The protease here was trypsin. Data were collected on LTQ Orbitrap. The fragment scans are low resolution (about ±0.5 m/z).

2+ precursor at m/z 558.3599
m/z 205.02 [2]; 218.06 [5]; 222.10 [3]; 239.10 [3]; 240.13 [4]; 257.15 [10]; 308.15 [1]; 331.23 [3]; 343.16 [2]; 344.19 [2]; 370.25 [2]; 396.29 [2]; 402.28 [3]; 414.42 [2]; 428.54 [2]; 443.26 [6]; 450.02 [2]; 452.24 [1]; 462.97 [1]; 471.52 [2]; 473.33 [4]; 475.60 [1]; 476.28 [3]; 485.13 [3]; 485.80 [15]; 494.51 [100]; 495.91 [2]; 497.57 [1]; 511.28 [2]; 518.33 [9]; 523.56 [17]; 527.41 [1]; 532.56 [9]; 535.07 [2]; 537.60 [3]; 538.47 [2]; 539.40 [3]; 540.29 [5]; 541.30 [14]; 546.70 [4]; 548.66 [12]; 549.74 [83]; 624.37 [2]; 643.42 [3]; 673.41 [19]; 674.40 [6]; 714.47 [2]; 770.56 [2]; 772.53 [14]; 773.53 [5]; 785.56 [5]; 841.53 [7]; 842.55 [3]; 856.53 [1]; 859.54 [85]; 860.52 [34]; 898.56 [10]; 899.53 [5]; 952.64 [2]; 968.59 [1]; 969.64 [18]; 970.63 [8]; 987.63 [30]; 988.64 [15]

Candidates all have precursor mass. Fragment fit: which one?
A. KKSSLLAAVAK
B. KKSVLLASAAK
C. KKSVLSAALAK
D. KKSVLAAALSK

Candidate C: KKSVLSAALAK. A count of matched b and y ions gives 12 for A, 14 for B, 19 for C and 10 for D.

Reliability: 99%
Peak annotations:
mz,ion
218.06,y2
239.10,b2-18
240.13,b2-17
257.15,b2
331.23,y3
344.19,b3
402.28,y4
443.26,b4
473.33,y5
494.51,y10(2+)
539.40,b5-17
549.74,prec-18(2+)
643.42,b6
673.41,y7
674.40,y7 iso1
714.47,b7
772.53,y8
773.53,y8 iso1
785.56,b8
841.53,y9-18
859.54,y9
860.52,y9 iso1
898.56,b9
899.53,b9 iso1
969.64,b10
970.63,b10 iso1
987.63,y10
988.64,y10 iso1